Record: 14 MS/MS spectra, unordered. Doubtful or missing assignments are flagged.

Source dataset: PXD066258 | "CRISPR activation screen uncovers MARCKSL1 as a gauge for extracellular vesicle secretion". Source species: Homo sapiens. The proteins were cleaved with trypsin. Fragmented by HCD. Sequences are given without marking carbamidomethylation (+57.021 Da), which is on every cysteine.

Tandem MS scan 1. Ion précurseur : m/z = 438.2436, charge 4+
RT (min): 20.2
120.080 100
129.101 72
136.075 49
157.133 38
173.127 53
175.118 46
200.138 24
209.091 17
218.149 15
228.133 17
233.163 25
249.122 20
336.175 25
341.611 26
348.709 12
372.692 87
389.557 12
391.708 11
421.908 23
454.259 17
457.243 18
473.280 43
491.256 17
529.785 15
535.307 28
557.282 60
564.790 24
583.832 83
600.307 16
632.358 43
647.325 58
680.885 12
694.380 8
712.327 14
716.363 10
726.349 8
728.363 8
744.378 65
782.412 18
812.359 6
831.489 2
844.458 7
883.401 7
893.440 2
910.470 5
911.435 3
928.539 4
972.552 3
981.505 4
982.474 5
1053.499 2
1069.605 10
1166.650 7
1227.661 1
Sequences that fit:
1) IFEPPPPKKQN[Deamidated]GAIGR [high, 95%]
Modifications: deamidation on N11
Explained intensity: 36%
From protein: ATP-dependent RNA helicase DHX15 (DHX15, O43143)
Residues: 400-415
Assignments: 120.080 (Imm-F), 175.118 (y1), 233.163 (a2), 389.557 (y11 3+), 421.908 (y12 3+), 454.259 (y13 3+), 473.280 (y5), 535.307 (y10 2+), 583.832 (y11 2+), 632.358 (y12 2+), 680.885 (y13 2+), 694.380 (internal PPKKQN[Deamidated]), 716.363 (y7), 844.458 (y8), 972.552 (y9), 1069.605 (y10), 1166.650 (y11)

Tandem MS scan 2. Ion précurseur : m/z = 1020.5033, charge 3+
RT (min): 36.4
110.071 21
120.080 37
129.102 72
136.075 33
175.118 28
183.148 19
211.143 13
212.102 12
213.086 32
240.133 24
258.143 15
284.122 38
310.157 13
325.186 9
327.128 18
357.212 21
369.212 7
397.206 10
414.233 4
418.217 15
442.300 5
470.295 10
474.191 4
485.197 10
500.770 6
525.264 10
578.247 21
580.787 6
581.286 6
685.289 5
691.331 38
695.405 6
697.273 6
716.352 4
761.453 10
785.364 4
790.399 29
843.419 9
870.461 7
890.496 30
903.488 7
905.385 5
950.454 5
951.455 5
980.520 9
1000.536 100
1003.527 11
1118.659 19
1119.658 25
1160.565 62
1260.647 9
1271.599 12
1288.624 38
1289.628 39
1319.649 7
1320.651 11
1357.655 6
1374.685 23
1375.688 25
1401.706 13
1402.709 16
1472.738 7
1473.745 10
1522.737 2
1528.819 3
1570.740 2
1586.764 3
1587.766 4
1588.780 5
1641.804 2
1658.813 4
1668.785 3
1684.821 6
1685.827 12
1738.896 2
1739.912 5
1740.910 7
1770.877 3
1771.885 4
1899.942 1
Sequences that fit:
1) GSIVLKYEPDSANPDALQCPIVLCGWR as its M+1 isotope [high, 85%]
Modifications: only the fixed ones
Explained intensity: 73%
From protein: RNA cytosine C(5)-methyltransferase NSUN2 (NSUN2, Q08J23)
Residues: 655-681
Assignments: 136.075 (Imm-Y), 175.118 (y1), 183.148 (internal PI-CO), 211.143 (internal PI), 212.102 (internal NP), 213.086 (internal PD), 240.133 (b3-H2O), 258.143 (b3), 284.122 (internal PDA), 327.128 (internal NPD), 357.212 (b4), 397.206 (internal PDAL), 418.217 (y3), 442.300 (a5), 470.295 (b5), 485.197 (internal PDSAN), 500.770 (y8 2+), 525.264 (internal PDALQ), 578.247 (y4), 580.787 (y9 2+), 581.286 (y9 2+ isotope), 685.289 (internal PDALQC), 691.331 (y5), 761.453 (b7), 785.364 (b15-NH3 2+), 790.399 (y6), 890.496 (b8), 903.488 (y7), 1000.536 (y8), 1160.565 (y9), 1260.647 (b12), 1271.599 (y10-NH3), 1288.624 (y10), 1289.628 (y10 isotope), 1357.655 (b13-NH3), 1374.685 (b13), 1375.688 (b13 isotope), 1401.706 (y11), 1402.709 (y11 isotope), 1472.738 (y12), 1473.745 (y12 isotope), 1570.740 (y13-NH3), 1586.764 (b15), 1587.766 (y13), 1588.780 (y13 isotope), 1684.821 (y14), 1685.827 (y14 isotope), 1770.877 (b17), 1771.885 (b17 isotope)

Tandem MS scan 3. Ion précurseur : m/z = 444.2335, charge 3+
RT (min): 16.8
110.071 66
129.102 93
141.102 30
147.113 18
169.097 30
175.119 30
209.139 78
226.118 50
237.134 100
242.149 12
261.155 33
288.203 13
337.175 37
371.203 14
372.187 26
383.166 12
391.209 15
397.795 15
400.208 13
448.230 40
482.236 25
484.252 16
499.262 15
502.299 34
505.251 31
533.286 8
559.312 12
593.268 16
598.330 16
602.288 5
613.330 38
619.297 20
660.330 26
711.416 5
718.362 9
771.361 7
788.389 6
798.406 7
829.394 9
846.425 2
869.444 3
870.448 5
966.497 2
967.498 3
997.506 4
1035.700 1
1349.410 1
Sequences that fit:
1) HVPGGGNVQ[Ammonia-loss]IQNK [moderate, 75%]
Assignments: 110.071 (Imm-H), 129.102 (y1-H2O), 147.113 (y1), 209.139 (a2), 237.134 (b2), 242.149 (internal IQ), 261.155 (y2), 371.203 (y3-H2O), 372.187 (y3-NH3), 383.166 (internal PGGGN), 391.209 (b4), 448.230 (b5), 482.236 (internal PGGGNV), 499.262 (y10 2+), 502.299 (y4), 505.251 (b6), 613.330 (y5), 619.297 (b7), 718.362 (b8), 829.394 (b9), 997.506 (y10)

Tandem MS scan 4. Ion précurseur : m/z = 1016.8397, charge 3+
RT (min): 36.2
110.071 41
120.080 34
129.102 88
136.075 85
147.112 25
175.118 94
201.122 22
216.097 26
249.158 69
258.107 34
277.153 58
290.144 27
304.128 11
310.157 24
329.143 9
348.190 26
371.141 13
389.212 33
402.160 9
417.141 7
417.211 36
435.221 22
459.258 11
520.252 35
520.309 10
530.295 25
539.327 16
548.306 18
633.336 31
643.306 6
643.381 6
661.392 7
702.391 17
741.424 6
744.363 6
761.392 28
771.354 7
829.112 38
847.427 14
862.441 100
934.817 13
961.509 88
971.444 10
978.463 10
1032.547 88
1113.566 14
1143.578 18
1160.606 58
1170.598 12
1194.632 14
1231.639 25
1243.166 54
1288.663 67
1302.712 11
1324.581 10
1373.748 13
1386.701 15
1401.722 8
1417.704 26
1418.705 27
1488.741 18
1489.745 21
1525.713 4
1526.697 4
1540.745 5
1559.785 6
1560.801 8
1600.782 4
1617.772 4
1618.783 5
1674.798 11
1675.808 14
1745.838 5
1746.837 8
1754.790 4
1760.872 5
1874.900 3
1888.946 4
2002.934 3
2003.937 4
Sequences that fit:
1) LYASILQQKEQAGEAEGAQAVTQLMVDR as its M+1 isotope [moderate, 70%]
2) LYASILQQKEQ[Deamidated]AGEAEGAQAVTQLMVDR [very low, 5%]
Assignments for the leading candidate: 136.075 (Imm-Y), 175.118 (y1), 201.122 (internal SI), 249.158 (a2), 258.107 (internal EQ), 277.153 (b2), 290.144 (y2), 329.143 (internal EQA), 348.190 (b3), 389.212 (y3), 417.211 (b4-H2O), 435.221 (b4), 520.252 (y4), 520.309 (a5), 530.295 (b5-H2O), 548.306 (b5), 633.336 (y5), 643.381 (b6-H2O), 661.392 (b6), 744.363 (y6-NH3), 761.392 (y6), 862.441 (y7), 961.509 (y8), 1032.547 (y9), 1143.578 (y10-NH3), 1160.606 (y10), 1231.639 (y11), 1288.663 (y12), 1417.704 (y13), 1418.705 (y13 isotope), 1488.741 (y14), 1489.745 (y14 isotope), 1559.785 (b14), 1560.801 (b14 isotope), 1617.772 (y15), 1618.783 (y15 isotope), 1674.798 (y16), 1675.808 (y16 isotope), 1745.838 (y17), 1746.837 (y17 isotope), 2002.934 (y19), 2003.937 (y19 isotope)

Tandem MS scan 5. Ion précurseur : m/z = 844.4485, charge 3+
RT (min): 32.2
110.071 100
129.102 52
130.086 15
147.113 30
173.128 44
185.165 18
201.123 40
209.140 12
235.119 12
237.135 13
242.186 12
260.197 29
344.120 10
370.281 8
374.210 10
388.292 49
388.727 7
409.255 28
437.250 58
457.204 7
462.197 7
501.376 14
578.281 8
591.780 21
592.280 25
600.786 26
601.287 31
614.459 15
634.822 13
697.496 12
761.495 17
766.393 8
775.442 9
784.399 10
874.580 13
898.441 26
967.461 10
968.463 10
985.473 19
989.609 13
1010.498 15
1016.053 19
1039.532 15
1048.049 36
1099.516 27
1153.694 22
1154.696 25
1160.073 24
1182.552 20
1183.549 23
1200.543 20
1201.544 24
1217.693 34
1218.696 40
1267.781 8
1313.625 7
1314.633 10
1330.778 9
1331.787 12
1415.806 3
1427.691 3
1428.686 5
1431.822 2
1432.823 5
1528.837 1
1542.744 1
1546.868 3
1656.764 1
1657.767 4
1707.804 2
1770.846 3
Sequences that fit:
1) SIVHPSYNSNTLNNDIM[Oxidation]LIKLK as its M+1 isotope [low, 50%]
2) SIVHPSYNSN[Deamidated]TLNNDIM[Oxidation]LIKLK [very low, 25%]
Assignments for the leading candidate: 110.071 (Imm-H), 129.102 (y1-H2O), 130.086 (y1-NH3), 147.113 (y1), 173.128 (a2), 201.123 (b2), 209.140 (internal VH-CO), 235.119 (internal HP), 237.135 (internal VH), 242.186 (y2-H2O), 260.197 (y2), 344.120 (internal NND), 370.281 (y3-H2O), 374.210 (internal IM[Oxidation]L), 388.292 (y3), 409.255 (a4), 437.250 (b4), 457.204 (internal LNND), 462.197 (internal PSYN), 501.376 (y4), 591.780 (b11-H2O 2+), 592.280 (b11-H2O 2+ isotope), 600.786 (b11 2+), 601.287 (b11 2+ isotope), 614.459 (y5), 697.496 (y6-CH4SO), 761.495 (y6), 766.393 (b7-H2O), 784.399 (b7), 874.580 (y7), 898.441 (b8), 967.461 (b9-H2O), 968.463 (b9-H2O isotope), 985.473 (b9), 989.609 (y8), 1099.516 (b10), 1153.694 (y10-CH4SO), 1154.696 (y10-CH4SO isotope), 1182.552 (b11-H2O), 1183.549 (b11-H2O isotope), 1217.693 (y10), 1218.696 (y10 isotope), 1330.778 (y11), 1331.787 (y11 isotope), 1427.691 (b13), 1428.686 (b13 isotope), 1431.822 (y12), 1432.823 (y12 isotope), 1528.837 (y13-NH3), 1656.764 (b15), 1657.767 (b15 isotope)

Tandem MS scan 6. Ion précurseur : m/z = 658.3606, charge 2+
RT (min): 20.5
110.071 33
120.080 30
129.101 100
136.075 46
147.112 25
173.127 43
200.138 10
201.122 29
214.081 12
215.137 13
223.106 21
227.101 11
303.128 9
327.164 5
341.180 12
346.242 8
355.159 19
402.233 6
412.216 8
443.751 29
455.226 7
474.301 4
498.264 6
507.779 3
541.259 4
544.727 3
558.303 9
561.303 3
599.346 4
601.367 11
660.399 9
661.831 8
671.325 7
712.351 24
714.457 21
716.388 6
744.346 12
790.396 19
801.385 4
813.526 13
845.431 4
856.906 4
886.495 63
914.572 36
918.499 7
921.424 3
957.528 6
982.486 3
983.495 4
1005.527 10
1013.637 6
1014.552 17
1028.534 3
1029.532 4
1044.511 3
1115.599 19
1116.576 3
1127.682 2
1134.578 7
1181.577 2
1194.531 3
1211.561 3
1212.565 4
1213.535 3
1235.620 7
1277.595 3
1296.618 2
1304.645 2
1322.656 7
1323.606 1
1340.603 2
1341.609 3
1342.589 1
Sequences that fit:
1) SLTGAPESVQKAK [very high, 99%]
Modifications: none
Explained intensity: 47%
From protein: Far upstream element-binding protein 2 (KHSRP, Q92945)
Residues: 193-205
Cleavage: one end was not made by the enzyme
Assignments: 129.101 (y1-H2O), 147.112 (y1), 173.127 (a2), 200.138 (y2-H2O), 201.122 (b2), 327.164 (internal TGAP), 341.180 (b4-H2O), 346.242 (y3), 355.159 (internal GAPE), 412.216 (b5-H2O), 443.751 (y8 2+), 474.301 (y4), 507.779 (y10 2+), 541.259 (internal PESVQ), 558.303 (y11 2+), 660.399 (y6), 886.495 (y8), 957.528 (y9), 1014.552 (y10), 1115.599 (y11)

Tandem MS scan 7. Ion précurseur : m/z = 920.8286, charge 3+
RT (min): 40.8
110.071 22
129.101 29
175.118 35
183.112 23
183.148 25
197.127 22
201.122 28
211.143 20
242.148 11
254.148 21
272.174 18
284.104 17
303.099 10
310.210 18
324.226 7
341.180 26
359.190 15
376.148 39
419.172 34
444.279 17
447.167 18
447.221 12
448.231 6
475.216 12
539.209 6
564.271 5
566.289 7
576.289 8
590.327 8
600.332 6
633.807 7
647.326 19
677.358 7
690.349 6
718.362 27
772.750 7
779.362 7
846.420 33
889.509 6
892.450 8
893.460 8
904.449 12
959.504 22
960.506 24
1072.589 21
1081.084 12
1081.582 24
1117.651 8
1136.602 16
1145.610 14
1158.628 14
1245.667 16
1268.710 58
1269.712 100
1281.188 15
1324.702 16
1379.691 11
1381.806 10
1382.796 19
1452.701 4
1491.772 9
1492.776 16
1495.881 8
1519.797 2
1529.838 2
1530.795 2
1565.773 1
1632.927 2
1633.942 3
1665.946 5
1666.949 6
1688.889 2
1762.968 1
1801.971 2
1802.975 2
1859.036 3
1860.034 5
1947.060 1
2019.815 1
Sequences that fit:
1) ISASLQSQ[Deamidated]SPEHLLPVLIQAAQLCR [moderate, 75%]
Assignments: 110.071 (Imm-H), 175.118 (y1), 183.112 (b2-H2O), 201.122 (b2), 254.148 (b3-H2O), 310.210 (internal LPV), 324.226 (internal LLP), 341.180 (b4-H2O), 359.190 (b4), 448.231 (y3), 576.289 (y4), 590.327 (internal PEHLL), 600.332 (b6), 633.807 (b12 2+), 647.326 (y5), 690.349 (b13 2+), 718.362 (y6), 846.420 (y7), 959.504 (y8), 960.506 (y8 isotope), 1072.589 (y9), 1081.084 (y19 2+), 1081.582 (y19 2+ isotope), 1268.710 (y11), 1379.691 (b13), 1381.806 (y12), 1492.776 (b14), 1688.889 (b16), 1801.971 (b17), 1802.975 (b17 isotope)

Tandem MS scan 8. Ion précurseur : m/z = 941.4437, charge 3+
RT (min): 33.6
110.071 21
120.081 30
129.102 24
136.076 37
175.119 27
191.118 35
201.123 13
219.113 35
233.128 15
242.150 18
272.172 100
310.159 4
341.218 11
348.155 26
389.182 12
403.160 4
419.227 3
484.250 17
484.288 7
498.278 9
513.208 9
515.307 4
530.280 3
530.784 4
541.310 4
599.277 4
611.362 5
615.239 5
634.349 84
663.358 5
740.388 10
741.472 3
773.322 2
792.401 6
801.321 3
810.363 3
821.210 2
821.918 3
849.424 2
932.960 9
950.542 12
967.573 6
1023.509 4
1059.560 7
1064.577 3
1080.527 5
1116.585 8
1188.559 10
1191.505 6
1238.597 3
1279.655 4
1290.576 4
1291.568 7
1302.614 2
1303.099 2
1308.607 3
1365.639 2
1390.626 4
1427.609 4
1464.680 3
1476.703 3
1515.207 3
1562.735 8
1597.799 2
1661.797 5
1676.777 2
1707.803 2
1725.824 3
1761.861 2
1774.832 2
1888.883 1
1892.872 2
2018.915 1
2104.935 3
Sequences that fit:
1) AFEVSENGN[Deamidated]LVVSGKVYQWDDPDPR [low, 50%]
2) AFEVSEN[Deamidated]GNLVVSGKVYQWDDPDPR [low, 45%]
From protein: Fatty acid synthase (FASN, P49327)
Residues: 943-967
Assignments for the leading candidate: 120.081 (Imm-F), 136.076 (Imm-Y), 175.119 (y1), 191.118 (a2), 219.113 (b2), 272.172 (y2), 348.155 (b3), 484.250 (y4), 599.277 (y5), 1023.509 (y18 2+), 1080.527 (y19 2+), 1188.559 (y21 2+), 1191.505 (y9), 1290.576 (y10), 1291.568 (y10 isotope), 1302.614 (y23 2+), 1562.735 (y13), 1661.797 (y14)

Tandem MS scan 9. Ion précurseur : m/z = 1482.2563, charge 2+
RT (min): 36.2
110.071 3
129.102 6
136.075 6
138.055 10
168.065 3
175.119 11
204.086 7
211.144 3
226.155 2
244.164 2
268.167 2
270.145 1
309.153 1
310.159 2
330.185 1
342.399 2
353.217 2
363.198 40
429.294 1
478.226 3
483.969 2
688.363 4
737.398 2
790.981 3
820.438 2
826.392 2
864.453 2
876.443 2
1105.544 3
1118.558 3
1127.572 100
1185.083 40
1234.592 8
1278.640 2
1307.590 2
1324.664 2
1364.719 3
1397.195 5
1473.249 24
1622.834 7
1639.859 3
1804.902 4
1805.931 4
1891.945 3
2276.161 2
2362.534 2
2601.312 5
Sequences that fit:
1) GLPLVDDGGWNTVPISK[Biotin]GSRPIDTSR [very low, 35%]
Assignments: 175.119 (y1), 211.144 (internal LP), 268.167 (b3), 363.198 (y3), 478.226 (y4), 688.363 (y6), 820.438 (y13 2+), 1118.558 (y19-H2O 2+), 1127.572 (y19 2+), 1185.083 (y20 2+), 1324.664 (b13), 1397.195 (y24 2+), 1473.249 (p-H2O 2+), 1622.834 (y13-NH3), 1639.859 (y13), 2276.161 (b20), 2601.312 (b23)

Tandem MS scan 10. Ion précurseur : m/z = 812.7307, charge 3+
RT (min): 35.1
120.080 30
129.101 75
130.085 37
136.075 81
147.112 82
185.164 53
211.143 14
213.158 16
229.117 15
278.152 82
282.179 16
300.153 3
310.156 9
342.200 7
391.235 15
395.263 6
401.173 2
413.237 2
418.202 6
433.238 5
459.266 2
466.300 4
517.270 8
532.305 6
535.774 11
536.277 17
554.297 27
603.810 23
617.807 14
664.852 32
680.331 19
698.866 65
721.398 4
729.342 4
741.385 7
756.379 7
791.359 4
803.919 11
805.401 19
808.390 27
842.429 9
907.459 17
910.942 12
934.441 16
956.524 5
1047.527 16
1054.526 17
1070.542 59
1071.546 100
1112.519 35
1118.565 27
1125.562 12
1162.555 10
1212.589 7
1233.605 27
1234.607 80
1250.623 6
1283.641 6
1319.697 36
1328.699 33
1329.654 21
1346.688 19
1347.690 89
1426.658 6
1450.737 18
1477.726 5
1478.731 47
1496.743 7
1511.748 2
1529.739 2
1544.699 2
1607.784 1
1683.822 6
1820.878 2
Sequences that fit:
1) IVGCSVHK[Biotin]GFAFVQYVNER [high, 90%]
Modifications: biotinylation on K8
Explained intensity: 23%
From protein: Heterogeneous nuclear ribonucleoproteins C1/C2 (HNRNPC, P07910)
Residues: 43-61
Assignments: 120.080 (Imm-F), 136.075 (Imm-Y), 185.164 (a2), 213.158 (b2), 401.173 (y3-NH3), 418.202 (y3), 517.270 (y4), 680.331 (y5), 791.359 (y6-NH3), 808.390 (y6), 907.459 (y7), 910.942 (y13 2+), 1054.526 (y8), 1112.519 (y17 2+), 1125.562 (y9), 1329.654 (y11), 1529.739 (b12), 1683.822 (y12), 1820.878 (y13)

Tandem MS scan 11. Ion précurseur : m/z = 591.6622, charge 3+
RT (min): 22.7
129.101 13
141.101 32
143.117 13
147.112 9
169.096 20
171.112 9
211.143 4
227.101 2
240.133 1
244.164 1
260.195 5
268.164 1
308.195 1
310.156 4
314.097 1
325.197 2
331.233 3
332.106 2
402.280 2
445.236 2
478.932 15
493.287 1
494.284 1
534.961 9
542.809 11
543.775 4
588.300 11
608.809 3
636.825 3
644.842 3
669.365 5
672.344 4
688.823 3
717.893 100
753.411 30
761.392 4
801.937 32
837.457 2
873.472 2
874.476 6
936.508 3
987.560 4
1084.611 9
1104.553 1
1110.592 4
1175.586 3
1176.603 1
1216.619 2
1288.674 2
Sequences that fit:
1) VAPAPARPSGPSK[Biotin]ALK [moderate, 70%]
Assignments: 129.101 (y1-H2O), 141.101 (internal AP-CO), 143.117 (a2), 147.112 (y1), 169.096 (internal AP), 171.112 (b2), 240.133 (internal APA), 260.195 (y2), 268.164 (b3), 325.197 (internal PAR), 331.233 (y3), 493.287 (internal PAPAR), 534.961 (y14 3+), 669.365 (y11 2+), 717.893 (y12 2+), 753.411 (y13 2+), 801.937 (y14 2+), 837.457 (y15 2+), 1110.592 (y9)

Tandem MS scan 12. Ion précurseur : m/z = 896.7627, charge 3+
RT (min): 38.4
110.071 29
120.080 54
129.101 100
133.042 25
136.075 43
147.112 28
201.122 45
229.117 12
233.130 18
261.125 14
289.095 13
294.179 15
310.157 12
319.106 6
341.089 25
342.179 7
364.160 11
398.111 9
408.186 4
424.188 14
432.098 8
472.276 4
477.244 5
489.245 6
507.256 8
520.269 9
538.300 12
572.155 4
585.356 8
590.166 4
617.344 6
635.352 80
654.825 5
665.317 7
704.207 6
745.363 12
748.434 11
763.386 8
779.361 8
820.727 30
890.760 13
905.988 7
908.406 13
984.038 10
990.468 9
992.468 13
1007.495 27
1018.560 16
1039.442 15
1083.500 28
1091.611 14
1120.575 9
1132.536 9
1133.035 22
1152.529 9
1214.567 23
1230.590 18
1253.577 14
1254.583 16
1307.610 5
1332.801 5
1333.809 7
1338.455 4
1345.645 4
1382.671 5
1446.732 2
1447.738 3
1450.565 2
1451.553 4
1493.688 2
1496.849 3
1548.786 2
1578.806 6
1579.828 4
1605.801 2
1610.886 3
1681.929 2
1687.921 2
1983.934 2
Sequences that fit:
1) QCCGTDGVEAN[Deamidated]YIKTEILPPFFK [high, 90%]
Modifications: deamidation on N11
Explained intensity: 46%
From protein: Splicing factor 3B subunit 1 (SF3B1, O75533)
Residues: 794-816
Assignments: 120.080 (Imm-F), 129.101 (y1-H2O), 133.042 (Imm-C(cam)), 136.075 (Imm-Y), 147.112 (y1), 289.095 (b2), 294.179 (y2), 319.106 (internal CGT), 342.179 (internal PPF), 432.098 (b3-NH3), 472.276 (internal IKTE), 489.245 (internal PPFF), 538.300 (y4), 590.166 (b5-NH3), 635.352 (y5), 704.207 (b6-H2O), 748.434 (y6), 890.760 (p-H2O 3+), 905.988 (y15 2+), 984.038 (y17 2+), 1091.611 (y9), 1120.575 (y20 2+), 1332.801 (y11), 1333.809 (y11 isotope), 1338.455 (b12-H2O), 1451.553 (b13-H2O), 1610.886 (y13), 1681.929 (y14)

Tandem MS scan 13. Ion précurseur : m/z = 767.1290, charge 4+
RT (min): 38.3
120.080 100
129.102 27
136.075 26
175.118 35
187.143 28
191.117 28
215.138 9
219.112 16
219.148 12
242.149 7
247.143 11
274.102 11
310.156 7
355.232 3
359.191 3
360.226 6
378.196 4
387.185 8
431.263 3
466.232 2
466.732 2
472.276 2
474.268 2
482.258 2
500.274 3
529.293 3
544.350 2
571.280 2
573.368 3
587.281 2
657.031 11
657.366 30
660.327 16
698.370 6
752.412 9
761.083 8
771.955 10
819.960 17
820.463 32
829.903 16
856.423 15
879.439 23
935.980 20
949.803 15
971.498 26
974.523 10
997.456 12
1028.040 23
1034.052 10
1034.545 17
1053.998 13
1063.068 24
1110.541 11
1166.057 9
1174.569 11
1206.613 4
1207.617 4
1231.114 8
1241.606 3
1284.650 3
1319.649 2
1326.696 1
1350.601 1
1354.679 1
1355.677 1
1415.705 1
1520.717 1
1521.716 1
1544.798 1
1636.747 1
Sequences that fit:
1) FATGDIIQIINKDDSN[Deamidated]WWQGRVEGSSK [high, 85%]
Modifications: deamidation on N16
Explained intensity: 38%
From protein: 55 kDa erythrocyte membrane protein (MPP1, Q00013)
Residues: 186-212
Assignments: 120.080 (Imm-F), 129.102 (y1-H2O), 191.117 (a2), 219.112 (b2), 274.102 (internal TGD), 355.232 (internal IIQ), 378.196 (y4), 387.185 (internal TGDI), 587.281 (b6-H2O), 660.327 (y11 2+), 949.803 (y25 3+), 997.456 (y17 2+), 1053.998 (y18 2+), 1110.541 (y19 2+), 1166.057 (y20-NH3 2+), 1174.569 (y20 2+), 1231.114 (y21 2+), 1319.649 (y11), 1521.716 (y13), 1544.798 (b14), 1636.747 (y14)

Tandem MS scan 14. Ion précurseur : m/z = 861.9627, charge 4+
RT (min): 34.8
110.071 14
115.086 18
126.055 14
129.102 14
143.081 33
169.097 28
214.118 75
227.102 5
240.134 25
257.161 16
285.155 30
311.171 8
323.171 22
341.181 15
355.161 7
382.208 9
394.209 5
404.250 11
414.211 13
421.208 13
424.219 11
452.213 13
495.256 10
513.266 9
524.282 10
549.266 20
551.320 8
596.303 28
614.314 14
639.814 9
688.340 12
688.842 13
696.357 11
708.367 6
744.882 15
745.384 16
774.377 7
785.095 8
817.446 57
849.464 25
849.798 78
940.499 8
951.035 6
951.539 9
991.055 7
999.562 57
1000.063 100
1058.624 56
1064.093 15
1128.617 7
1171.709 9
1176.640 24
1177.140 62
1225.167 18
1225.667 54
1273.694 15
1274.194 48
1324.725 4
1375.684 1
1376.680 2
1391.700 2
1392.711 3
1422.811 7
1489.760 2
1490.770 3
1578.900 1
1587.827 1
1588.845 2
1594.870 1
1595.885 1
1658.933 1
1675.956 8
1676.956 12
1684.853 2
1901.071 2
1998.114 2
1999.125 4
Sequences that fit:
1) AAAAPAATTATPPPEGAPPQPGVHNLPVPTLFGTVK as its M+1 isotope [high, 85%]
Modifications: none
Explained intensity: 76%
From protein: Zinc finger CCCH domain-containing protein 4 (ZC3H4, Q9UPT8)
Residues: 1225-1260
Assignments: 110.071 (Imm-H), 115.086 (a2), 129.102 (y1-H2O), 143.081 (b2), 214.118 (b3), 240.134 (internal AAP), 257.161 (a4), 285.155 (b4), 311.171 (internal AAAP), 323.171 (internal PPQ), 341.181 (internal PAAT), 355.161 (internal PEGA), 382.208 (b5), 394.209 (internal APPQ), 404.250 (y4), 421.208 (internal PPPE), 452.213 (internal PPEGA), 513.266 (internal PAATTA), 524.282 (b7), 549.266 (internal PPPEGA), 551.320 (y5), 708.367 (b9-H2O), 849.464 (y25 3+), 849.798 (y25 3+ isotope), 940.499 (y28 3+), 951.035 (y18 2+), 951.539 (y18 2+ isotope), 991.055 (y19-NH3 2+), 999.562 (y19 2+), 1000.063 (y19 2+ isotope), 1058.624 (y10), 1171.709 (y11), 1176.640 (y23 2+), 1177.140 (y23 2+ isotope), 1225.167 (y24 2+), 1225.667 (y24 2+ isotope), 1273.694 (y25 2+), 1274.194 (y25 2+ isotope), 1375.684 (b16), 1376.680 (b16 isotope), 1422.811 (y13), 1578.900 (y15), 1658.933 (y16-NH3), 1675.956 (y16), 1676.956 (y16 isotope), 1901.071 (y18), 1998.114 (y19), 1999.125 (y19 isotope)